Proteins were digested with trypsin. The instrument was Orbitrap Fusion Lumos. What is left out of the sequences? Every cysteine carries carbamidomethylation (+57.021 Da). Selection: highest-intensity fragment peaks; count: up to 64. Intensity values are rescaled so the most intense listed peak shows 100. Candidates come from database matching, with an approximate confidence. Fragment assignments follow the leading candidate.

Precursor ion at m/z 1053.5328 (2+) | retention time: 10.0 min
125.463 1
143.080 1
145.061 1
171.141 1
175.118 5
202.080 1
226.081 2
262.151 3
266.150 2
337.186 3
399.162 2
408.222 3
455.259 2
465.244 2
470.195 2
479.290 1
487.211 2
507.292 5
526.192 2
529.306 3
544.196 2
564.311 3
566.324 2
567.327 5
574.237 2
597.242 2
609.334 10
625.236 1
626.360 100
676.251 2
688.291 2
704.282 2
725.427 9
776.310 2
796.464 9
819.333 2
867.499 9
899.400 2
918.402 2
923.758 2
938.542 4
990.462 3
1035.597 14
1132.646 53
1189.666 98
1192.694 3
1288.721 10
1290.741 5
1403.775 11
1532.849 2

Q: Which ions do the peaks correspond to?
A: 175.118 y1 +R; 262.151 y2 +S; 529.306 y5 +GPL; 626.360 y6 +P; 725.427 y7 +V; 796.464 y8 +A; 867.499 y9 +A; 938.542 y10 +A; 1035.597 y11 +P; 1132.646 y12 +P; 1189.666 y13 +G; 1288.721 y14 +V; 143.080 b2 +AA; 704.282 b9; 455.259 y4-NH3; 609.334 y6-NH3; 470.195 b7-H2O; 145.061 int(SG); 202.080 int(SGG); 266.150 int(PPA); 337.186 int(PPAA); 408.222 int(PPAAA); 507.292 int(PPAAAV)

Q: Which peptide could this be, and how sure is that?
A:
1. AASGGSGSENVGPPAAAVPGPLSR [secure, 99%]